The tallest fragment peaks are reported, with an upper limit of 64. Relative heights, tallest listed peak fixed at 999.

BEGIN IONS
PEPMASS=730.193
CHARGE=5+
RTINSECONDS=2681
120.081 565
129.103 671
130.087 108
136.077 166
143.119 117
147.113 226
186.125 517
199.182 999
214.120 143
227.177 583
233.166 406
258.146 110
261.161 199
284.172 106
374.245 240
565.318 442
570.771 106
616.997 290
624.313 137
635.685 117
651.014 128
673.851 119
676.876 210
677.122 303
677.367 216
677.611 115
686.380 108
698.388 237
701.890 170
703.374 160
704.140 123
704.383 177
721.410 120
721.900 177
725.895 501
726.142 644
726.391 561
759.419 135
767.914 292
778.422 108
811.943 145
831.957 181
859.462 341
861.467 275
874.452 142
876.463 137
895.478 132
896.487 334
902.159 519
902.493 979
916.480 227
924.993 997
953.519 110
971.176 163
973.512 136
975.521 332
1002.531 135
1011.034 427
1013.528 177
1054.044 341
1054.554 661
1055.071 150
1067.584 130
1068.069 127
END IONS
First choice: LLFLSYPHNPTTELATPEFFQKVVDFAKEHK
Match confidence: 90%
Molecular formula: C173H256N40O47; Theoretical neutral mass: 3645.8872 Da; Backbone bonds with an ion: 13 of 30; Protein: Aminotransferase (DVU_0891, Q72DN8); Organism: Nitratidesulfovibrio vulgaris; Measured neutral mass: 3645.929 Da; Residues the ladder does not order: L4-E13, F19-V23, F26-E29
Explained peaks:
| m/z | ion |
|---|---|
| 120.081 | F immonium |
| 129.103 | y1-H2O |
| 130.087 | y1-NH3 |
| 136.077 | Y immonium |
| 147.113 | y1 |
| 199.182 | a2 |
| 227.177 | b2 |
| 284.172 | y2 |
| 374.245 | b3 |
| 616.997 | y15^3+ |
| 759.419 | y6 |
| 811.943 | y13^2+ |
| 874.452 | y7 |
| 876.463 | y14^2+ |
| 916.480 | y15-NH3^2+ |
| 924.993 | y15^2+ |
| 953.519 | b8-H2O |
| 973.512 | y8 |
| 975.521 | y16^2+ |
| 1002.531 | y17-NH3^2+ |
| 1011.034 | y17^2+ |
| 1067.584 | y18^2+ |

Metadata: Organisms in this study: Nitratidesulfovibrio vulgaris str. Hildenborough and Methanococcus maripaludis S2. The sample: material: whole cells; medium: CCMA medium, anaerobic, 37 °C; time: stationary phase. The enzyme used for digestion was trypsin. Instrument: Orbitrap Exploris 480; fragmentation: HCD.